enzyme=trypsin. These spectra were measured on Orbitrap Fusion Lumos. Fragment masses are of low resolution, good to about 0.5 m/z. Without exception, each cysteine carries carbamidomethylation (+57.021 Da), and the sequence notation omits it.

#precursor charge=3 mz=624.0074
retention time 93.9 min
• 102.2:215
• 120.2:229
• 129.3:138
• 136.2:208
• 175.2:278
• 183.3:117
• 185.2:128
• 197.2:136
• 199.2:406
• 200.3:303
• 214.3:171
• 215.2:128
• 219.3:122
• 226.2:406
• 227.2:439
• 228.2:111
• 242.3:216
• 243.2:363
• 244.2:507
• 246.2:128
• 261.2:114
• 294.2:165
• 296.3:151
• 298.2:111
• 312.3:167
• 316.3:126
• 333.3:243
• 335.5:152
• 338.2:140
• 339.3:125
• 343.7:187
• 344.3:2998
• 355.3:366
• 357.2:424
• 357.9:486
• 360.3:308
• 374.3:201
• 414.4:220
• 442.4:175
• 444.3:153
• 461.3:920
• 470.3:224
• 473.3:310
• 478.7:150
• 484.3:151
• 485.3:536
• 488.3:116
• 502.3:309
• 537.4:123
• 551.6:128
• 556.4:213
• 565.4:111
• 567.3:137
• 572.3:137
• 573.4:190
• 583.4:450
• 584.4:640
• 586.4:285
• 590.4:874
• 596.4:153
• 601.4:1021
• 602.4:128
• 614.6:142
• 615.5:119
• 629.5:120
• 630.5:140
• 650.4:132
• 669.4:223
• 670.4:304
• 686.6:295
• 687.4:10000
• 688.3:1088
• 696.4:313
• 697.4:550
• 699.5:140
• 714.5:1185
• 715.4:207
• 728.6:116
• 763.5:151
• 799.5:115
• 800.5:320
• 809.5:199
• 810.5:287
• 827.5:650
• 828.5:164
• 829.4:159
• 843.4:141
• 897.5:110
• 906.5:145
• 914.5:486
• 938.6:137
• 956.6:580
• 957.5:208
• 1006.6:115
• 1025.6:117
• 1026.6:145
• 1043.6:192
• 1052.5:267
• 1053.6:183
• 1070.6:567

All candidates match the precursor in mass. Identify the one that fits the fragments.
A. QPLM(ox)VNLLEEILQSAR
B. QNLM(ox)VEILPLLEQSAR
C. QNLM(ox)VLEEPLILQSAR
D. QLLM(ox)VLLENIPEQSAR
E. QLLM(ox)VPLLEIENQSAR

Result: D, QLLM(ox)VLLENIPEQSAR. The matched b and y ions number 11 for A, 9 for B, 13 for C, 18 for D and 11 for E.

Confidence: high
Identified fragments: {"175.2": "y1", "242.3": "b2", "333.3": "y3", "344.3": "y6^2+", "355.3": "b3", "461.3": "y4", "485.3": "b4-NH3", "502.3": "b4", "584.4": "b5-NH3", "590.4": "y5", "601.4": "b5", "602.4": "b5 isotope", "669.4": "y6-H2O", "670.4": "y6-NH3", "687.4": "y6", "688.3": "y6 isotope", "697.4": "b6-NH3", "714.5": "b6", "715.4": "b6 isotope", "800.5": "y7", "810.5": "b7-NH3", "827.5": "b7", "828.5": "b7 isotope", "914.5": "y8", "956.6": "b8", "957.5": "b8 isotope", "1070.6": "b9"}